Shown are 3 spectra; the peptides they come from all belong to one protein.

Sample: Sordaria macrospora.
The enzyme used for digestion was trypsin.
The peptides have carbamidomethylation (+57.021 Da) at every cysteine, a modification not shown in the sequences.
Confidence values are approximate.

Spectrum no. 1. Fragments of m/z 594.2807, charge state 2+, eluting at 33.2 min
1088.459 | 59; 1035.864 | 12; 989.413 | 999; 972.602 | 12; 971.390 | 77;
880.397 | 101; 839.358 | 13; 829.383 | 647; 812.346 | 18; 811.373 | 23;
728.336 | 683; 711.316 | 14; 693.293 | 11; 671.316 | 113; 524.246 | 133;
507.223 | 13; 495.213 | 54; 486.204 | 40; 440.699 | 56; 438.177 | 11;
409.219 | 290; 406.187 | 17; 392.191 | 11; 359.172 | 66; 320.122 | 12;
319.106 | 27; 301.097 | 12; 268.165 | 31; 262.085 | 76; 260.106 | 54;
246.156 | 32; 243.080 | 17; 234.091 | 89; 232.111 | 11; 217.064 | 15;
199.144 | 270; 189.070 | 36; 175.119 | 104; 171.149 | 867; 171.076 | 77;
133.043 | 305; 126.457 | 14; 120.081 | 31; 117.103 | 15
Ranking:
1) VVCTGFDYAR [0.99]
Peak identities: 989.413 [y8] | 171.149 [a2] | 728.336 [y6] | 829.383 [y7] | 133.043 [Imm-C(cam)] | 409.219 [y3] | 199.144 [b2] | 524.246 [y4] | 671.316 [y5] | 175.119 [y1] | 234.091 [CT-28 internal] | 262.085 [CT internal] | 359.172 [b3] | 260.106 [VC internal] | 495.213 [y8^2+] | 486.204 [y8-18^2+] | 246.156 [y2] | 120.081 [Imm-F] | 319.106 [CTG internal] | 811.373 [y7-18] | 406.187 [y7-18^2+] | 711.316 [y6-17] | 507.223 [y4-17] | 301.097 [CTG-18 internal] | 320.122 [GFD internal] | 232.111 [VC-28 internal] | 392.191 [y3-17]

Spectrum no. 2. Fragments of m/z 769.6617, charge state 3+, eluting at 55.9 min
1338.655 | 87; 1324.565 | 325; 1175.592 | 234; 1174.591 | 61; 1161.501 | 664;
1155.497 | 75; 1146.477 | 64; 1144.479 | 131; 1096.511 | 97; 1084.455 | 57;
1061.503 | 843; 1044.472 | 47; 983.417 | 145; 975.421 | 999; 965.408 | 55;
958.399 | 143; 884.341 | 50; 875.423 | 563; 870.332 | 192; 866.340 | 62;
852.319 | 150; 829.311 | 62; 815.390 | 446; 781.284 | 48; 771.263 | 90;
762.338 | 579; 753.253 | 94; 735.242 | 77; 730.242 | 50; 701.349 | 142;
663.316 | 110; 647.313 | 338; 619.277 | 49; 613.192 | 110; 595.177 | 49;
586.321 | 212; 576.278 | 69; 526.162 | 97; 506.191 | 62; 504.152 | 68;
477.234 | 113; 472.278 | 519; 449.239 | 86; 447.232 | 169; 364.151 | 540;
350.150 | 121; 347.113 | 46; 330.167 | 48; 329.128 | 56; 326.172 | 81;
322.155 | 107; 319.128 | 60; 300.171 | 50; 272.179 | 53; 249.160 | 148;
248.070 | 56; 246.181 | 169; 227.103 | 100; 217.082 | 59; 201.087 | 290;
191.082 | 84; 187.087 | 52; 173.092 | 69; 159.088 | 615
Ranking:
1) VSCSYDSAIYWCNDNPEVK [0.99]
Peak identities: 975.421 [y8] | 1161.501 [y9] | 472.278 [y4] | 815.390 [y7] | 1324.565 [y10] | 586.321 [y5] | 870.332 [b8] | 246.181 [y2] | 852.319 [b8-18] | 983.417 [b9] | 958.399 [y8-17] | 701.349 [y6] | 1144.479 [y9-17] | 526.162 [CSYD internal] | 326.172 [PEV internal] | 504.152 [CNDN internal] | 1146.477 [b10] | 329.128 [b3-18] | 965.408 [b9-18] | 781.284 [b7-18]

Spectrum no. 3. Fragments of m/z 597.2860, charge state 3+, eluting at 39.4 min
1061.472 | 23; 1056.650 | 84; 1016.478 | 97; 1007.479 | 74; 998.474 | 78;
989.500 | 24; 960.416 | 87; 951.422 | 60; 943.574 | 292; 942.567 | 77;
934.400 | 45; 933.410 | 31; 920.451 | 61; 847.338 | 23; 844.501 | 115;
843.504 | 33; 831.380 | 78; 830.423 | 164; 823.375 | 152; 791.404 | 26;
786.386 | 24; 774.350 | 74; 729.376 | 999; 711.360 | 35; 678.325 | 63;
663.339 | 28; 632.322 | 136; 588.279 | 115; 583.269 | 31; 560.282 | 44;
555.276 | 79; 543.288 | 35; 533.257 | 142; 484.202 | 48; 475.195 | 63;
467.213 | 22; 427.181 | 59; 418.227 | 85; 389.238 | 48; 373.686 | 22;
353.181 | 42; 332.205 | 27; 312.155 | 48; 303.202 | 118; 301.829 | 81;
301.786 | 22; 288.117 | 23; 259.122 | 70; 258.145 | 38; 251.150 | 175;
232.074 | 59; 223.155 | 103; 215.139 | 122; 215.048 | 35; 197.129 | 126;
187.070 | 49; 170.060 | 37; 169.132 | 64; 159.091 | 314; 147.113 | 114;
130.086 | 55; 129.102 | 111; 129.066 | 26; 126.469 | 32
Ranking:
1) ACKDIWGETPVDDGVK [0.99]
Peak identities: 729.376 [y7] | 159.091 [Imm-W] | 830.423 [y8] | 533.257 [y5] | 632.322 [y6] | 197.129 [PV internal] | 303.202 [y3] | 588.279 [b5] | 147.113 [y1] | 129.102 [y1-18] | 1016.478 [y10] | 960.416 [b8] | 418.227 [y4] | 831.380 [b7] | 998.474 [y10-18] | 774.350 [b6] | 169.132 [PV-28 internal] | 475.195 [b4] | 232.074 [b2] | 427.181 [PVDD internal] | 130.086 [y1-17] | 187.070 [GE internal] | 312.155 [PVD internal] | 484.202 [PVDDG internal] | 560.282 [a5] | 711.360 [y7-18] | 543.288 [KDIW internal] | 583.269 [PVDDGV internal] | 288.117 [GET internal] | 1061.472 [b9]

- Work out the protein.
  Uncharacterized protein (SMACR_04238, A0A8S8ZR18).

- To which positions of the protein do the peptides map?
  VVCTGFDYAR (103-112), VSCSYDSAIYWCNDNPEVK (142-160), ACKDIWGETPVDDGVK (182-197).

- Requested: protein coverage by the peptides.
  21% (45 of 215 residues).